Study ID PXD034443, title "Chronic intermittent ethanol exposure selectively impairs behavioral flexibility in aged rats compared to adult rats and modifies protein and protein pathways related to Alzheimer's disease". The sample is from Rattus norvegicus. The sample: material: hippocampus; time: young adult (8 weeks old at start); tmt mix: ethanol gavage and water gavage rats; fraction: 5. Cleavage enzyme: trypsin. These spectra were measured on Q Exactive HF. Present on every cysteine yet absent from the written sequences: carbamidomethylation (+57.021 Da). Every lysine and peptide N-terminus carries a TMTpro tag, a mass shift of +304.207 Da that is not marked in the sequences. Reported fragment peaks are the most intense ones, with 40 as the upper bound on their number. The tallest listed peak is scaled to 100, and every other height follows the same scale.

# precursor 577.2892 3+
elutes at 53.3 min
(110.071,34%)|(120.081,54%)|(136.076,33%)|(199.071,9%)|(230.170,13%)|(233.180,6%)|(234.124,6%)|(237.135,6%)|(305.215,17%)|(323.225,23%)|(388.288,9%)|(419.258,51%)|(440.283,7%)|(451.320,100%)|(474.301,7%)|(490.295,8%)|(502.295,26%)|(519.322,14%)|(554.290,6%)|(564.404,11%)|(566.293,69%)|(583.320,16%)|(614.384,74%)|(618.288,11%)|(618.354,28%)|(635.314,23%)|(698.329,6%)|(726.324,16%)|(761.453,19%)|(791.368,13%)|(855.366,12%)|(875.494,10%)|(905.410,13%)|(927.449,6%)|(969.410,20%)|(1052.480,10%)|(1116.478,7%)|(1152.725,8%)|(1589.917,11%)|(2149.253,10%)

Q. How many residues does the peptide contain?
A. Its length is 8 residues.

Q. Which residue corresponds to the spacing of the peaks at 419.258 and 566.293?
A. Peak-to-peak difference 147.035; matches methionine (M) with oxidation, residue mass 147.035.

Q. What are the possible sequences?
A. NM(ox)CENFYK (99%)

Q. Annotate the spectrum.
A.
  120.081 Imm-F
  136.076 Imm-Y
  305.215 intact tag
  419.258 b1
  451.320 y1
  502.295 b2-CH4SO
  566.293 b2
  614.384 y2
  698.329 a3
  726.324 b3
  761.453 y3
  791.368 b4-CH4SO
  855.366 b4
  875.494 y4
  905.410 b5-CH4SO
  969.410 b5
  1052.480 b6-CH4SO
  1116.478 b6

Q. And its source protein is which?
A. Synaptojanin-1 (Synj1, Q62910), residues 519 to 526.

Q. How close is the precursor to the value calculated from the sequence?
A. The m/z should be 577.2893 in theory, so the error is -0.2 ppm.